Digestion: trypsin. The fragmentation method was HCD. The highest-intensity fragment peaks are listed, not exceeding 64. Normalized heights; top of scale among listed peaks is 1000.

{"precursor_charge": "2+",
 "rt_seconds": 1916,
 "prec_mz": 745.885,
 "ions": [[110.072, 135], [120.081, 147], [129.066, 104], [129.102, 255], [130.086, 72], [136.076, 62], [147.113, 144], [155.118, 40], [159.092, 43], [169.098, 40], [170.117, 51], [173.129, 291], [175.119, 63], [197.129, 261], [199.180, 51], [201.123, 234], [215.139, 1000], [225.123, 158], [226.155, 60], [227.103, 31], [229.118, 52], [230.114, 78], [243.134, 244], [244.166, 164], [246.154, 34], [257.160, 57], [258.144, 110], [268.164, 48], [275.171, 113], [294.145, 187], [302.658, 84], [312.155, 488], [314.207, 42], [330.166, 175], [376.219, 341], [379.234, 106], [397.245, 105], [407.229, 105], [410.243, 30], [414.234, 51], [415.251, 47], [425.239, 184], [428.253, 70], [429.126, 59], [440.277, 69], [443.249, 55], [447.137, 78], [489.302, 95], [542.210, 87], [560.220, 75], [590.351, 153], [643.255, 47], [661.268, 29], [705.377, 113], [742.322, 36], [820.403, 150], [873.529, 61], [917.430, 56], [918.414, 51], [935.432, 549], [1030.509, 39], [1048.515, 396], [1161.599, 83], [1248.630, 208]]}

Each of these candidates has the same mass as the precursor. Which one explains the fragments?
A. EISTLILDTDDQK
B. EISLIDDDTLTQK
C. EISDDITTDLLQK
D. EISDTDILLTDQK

Pick B, EISLIDDDTLTQK.

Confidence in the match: confident
Peak assignments:
y1-H2O 129.102
y1-NH3 130.086
y1 147.113
IS-CO internal 173.129
IS internal 201.123
a2 215.139
b2-H2O 225.123
ID internal 229.118
TQ internal 230.114
b2 243.134
y2-H2O 257.160
y2-NH3 258.144
y2 275.171
b3-H2O 312.155
ISL internal 314.207
b3 330.166
y3 376.219
a4 415.251
b4-H2O 425.239
b4 443.249
DDDT internal 447.137
y4 489.302
y5 590.351
y6 705.377
y7 820.403
y8 935.432
y9-H2O 1030.509
y9 1048.515
y10 1161.599
y11 1248.630